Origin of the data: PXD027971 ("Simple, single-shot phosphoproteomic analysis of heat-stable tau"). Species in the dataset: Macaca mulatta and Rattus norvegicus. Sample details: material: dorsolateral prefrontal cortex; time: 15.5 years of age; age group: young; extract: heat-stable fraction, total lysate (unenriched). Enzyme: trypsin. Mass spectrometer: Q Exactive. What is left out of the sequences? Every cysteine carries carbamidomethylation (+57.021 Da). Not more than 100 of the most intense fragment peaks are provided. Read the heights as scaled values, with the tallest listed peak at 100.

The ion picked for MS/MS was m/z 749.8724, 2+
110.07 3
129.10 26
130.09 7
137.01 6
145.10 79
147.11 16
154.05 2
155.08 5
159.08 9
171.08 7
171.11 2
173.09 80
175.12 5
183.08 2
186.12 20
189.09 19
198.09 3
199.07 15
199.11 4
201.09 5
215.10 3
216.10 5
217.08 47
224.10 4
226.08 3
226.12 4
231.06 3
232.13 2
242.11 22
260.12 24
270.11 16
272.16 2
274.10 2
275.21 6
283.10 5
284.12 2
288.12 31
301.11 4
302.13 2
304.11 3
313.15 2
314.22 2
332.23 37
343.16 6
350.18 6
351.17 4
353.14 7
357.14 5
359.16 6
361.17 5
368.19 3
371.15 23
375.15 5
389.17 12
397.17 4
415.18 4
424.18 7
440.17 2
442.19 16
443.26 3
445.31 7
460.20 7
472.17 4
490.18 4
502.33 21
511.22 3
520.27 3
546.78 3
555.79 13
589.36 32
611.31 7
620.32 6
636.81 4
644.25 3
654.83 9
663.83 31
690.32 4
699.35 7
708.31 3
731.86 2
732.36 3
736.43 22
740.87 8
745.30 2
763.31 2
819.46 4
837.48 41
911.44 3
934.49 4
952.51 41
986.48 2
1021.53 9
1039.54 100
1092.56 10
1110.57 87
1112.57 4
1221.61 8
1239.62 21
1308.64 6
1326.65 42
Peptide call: TASQ[+0.9840]ASDTFSGIGKK, 99%
Mass error: -0.6 ppm | Intensity explained: 88% | Cleavages seen: 14 of 14 | Order taken from the database: none
Interpreted peaks: 1039.54 y10 | 1110.57 y11 | 173.09 b2 | 145.10 a2 | 217.08 int SQ[+0.9840] | 1326.65 y13 | 837.48 y8 | 952.51 y9 | 332.23 y3 | 589.36 y6 | 288.12 int ASQ[+0.9840] | 663.83 y13++ | 129.10 y1-H2O | 260.12 b3 | 371.15 b4-H2O | 736.43 y7 | 242.11 b3-H2O | 1239.62 y12 | 502.33 y5 | 186.12 int GK | 189.09 int SQ[+0.9840]-CO | 147.11 y1 | 442.19 b5-H2O | 270.11 int ASQ[+0.9840]-H2O | 199.07 int SQ[+0.9840]-H2O | 555.79 y11++ | 389.17 b4 | 1092.56 y11-H2O | 159.08 int AS | 654.83 y13-H2O++ | 1021.53 y10-H2O | 1221.61 y12-H2O | 740.87 p-H2O++ | 445.31 y4 | 460.20 b5 | 611.31 y12-H2O++ | 130.09 y1-NH3 | 699.35 y14++ | 1308.64 y13-H2O | 275.21 y2 | 359.16 int ASQ[+0.9840]A | 620.32 y12++ | 201.09 int Q[+0.9840]A | 375.15 int SQ[+0.9840]AS | 155.08 b2-H2O | 361.17 a4 | 934.49 y9-H2O | 819.46 y8-H2O | 520.27 y10++ | 546.78 y11-H2O++ | 644.25 b7-H2O | 304.11 int SDT | 232.13 a3 | 763.31 b8 | 274.10 int ASD | 314.22 y3-H2O | 745.30 b8-H2O | 171.11 int GI